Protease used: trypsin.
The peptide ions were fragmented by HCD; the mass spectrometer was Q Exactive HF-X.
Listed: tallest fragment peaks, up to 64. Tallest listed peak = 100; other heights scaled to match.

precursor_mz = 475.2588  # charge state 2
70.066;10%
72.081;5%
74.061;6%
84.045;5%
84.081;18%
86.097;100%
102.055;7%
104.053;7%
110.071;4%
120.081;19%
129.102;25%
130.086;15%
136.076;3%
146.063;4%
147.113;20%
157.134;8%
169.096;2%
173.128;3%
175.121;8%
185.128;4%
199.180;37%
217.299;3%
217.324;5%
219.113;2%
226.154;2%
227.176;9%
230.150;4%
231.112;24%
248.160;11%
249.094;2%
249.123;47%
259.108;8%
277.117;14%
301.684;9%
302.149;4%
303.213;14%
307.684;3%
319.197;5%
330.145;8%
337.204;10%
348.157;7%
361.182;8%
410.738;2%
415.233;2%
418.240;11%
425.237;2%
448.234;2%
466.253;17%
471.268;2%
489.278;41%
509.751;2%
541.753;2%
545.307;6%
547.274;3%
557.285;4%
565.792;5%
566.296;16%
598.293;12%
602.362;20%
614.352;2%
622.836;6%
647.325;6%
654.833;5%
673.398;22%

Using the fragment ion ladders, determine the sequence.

The precursor ion (m/z 475.2588, charge 2+) has a neutral mass of 948.503 Da.

y series | from C-terminus | start H2O + H+ (19.018):
y1 147.113: +128.095 = K
y2 303.213: +156.100 = R
y3 418.240: +115.027 = D
y4 489.278: +71.038 = A
y5 602.362: +113.084 = L/I
y6 673.398: +71.036 = A
Whole peptide (MH+) minus the last y ion: 276.11 = a gap, perhaps E + F

b ladder (N-terminus first), start = proton (1.007):
b2 277.117: +276.110 = a gap, perhaps E + F
b3 348.157: +71.040 = A

Result: <gap 276.110>ALADRK, incomplete where a mass is shown. L = Leu or Ile.

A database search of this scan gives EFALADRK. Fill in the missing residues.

EF weighs 276.111, for the gap of 276.110.
Calculated mass 948.503 Da; observed 948.503 Da.

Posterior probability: 0.99
Fragment assignments: imm E-H2O 84.045; imm K-NH3 84.081; imm L/I 86.097; a1 102.055; imm F 120.081; y1-H2O 129.102; y1-NH3 130.086; y1 147.113; internal AL-CO 157.134; internal AL 185.128; internal FA 219.113; a2 249.123; b2-H2O 259.108; b2 277.117; y5++ 301.684; y2 303.213; b3-H2O 330.145; y6++ 337.204; b3 348.157; y7++ 410.738; y3 418.240; precursor-H2O++ 466.253; y4-H2O 471.268; y4 489.278; y5 602.362; y6 673.398